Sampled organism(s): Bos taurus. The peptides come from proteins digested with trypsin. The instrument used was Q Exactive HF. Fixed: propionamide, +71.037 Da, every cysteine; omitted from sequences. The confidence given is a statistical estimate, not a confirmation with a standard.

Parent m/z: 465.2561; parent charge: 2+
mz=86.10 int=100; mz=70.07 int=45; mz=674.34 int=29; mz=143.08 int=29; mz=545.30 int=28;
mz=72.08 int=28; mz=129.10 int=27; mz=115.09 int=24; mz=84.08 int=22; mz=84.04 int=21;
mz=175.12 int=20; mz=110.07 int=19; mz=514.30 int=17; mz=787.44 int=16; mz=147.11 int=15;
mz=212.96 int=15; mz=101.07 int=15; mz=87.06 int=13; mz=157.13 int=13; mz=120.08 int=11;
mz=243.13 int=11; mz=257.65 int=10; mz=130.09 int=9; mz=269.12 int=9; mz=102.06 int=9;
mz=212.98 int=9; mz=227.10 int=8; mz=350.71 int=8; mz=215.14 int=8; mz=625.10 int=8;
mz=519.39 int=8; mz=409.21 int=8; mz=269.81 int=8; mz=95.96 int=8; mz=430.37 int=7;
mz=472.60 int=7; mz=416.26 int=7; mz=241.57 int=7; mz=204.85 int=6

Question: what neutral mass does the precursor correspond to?
Using (m/z − 1.00728) × 2, the mass is 928.498 Da.

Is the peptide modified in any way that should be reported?
No, there is none to report.

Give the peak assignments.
[(175.12, "y1"), (416.26, "y3"), (545.30, "y4"), (674.34, "y5"), (787.44, "y6"), (143.08, "b2"), (115.09, "a2"), (84.04, "E-H2O immonium"), (86.10, "L/I immonium"), (101.07, "Q immonium"), (102.06, "E immonium")]

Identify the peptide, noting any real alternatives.
AALEELQR (99%)